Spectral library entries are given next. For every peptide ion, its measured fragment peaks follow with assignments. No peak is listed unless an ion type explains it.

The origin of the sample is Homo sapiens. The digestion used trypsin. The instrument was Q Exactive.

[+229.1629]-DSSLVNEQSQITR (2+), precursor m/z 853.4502
112.09 11 Imm-R-NH3
158.09 21 y1-NH3
175.12 58 y1
230.17 100 intact tag
259.14 11 y2-NH3
276.17 8 y2
345.20 42 b1
404.23 10 a2
432.23 11 b2
491.27 13 a3
501.25 6 b3-H2O
519.26 37 b3
604.35 20 a4
632.34 34 b4
731.41 21 b5
817.46 7 a6
845.46 16 b6
974.50 12 b7
1074.55 9 y9
1075.55 12 y9 isotope
1361.71 10 y12
Reliability: very strong, 99%

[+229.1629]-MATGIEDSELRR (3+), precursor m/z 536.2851
112.09 19 Imm-R-NH3
158.09 11 y1-NH3
175.12 83 y1
222.66 25 y3++
230.17 100 intact tag
314.19 8 y2-NH3
330.69 40 y5++
331.22 8 y2
333.21 16 a1
361.21 32 b1
404.25 9 a2
427.28 20 y3-NH3
432.25 39 b2
515.28 9 b3-H2O
533.29 35 b3
556.32 9 y4-NH3
572.31 11 b4-H2O
590.32 98 b4
643.35 25 y5-NH3
660.38 11 y5
675.40 13 a5
703.40 19 b5
758.37 16 y6-NH3
887.42 12 y7-NH3
947.47 10 b7
Reliability: very strong, 99%

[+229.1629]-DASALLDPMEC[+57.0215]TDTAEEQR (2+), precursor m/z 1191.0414
158.09 11 y1-NH3
175.12 37 y1
230.17 31 intact tag
286.15 11 y2-NH3
303.18 31 y2
345.20 75 b1
388.24 26 a2
416.23 38 b2
432.22 15 y3
475.27 17 a3
503.27 78 b3
546.31 34 a4
556.29 16 b4-H2O
574.30 100 b4
632.30 13 y5
659.39 22 a5
687.38 61 b5
733.35 52 y6
915.49 65 b7
1466.58 45 y12
Reliability: very strong, 99%

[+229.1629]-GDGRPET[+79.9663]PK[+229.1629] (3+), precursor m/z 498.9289
112.09 10 Imm-R-NH3
199.11 7 int(PE-CO)
214.13 7 int(GR)
227.10 12 int(PE)
230.17 75 intact tag
237.17 9 y2++
308.17 31 b4++
348.19 7 b5-NH3++
356.70 6 b5++
376.28 37 y1
402.22 55 b2
421.22 24 b6++
459.24 14 b3
462.74 65 b7-H3PO4++
466.27 43 prec-H3PO4+++
473.33 100 y2
556.36 14 y3-H3PO4
598.31 55 b4-NH3
685.40 8 y4-H3PO4
782.46 14 y5-H3PO4
Reliability: very strong, 99%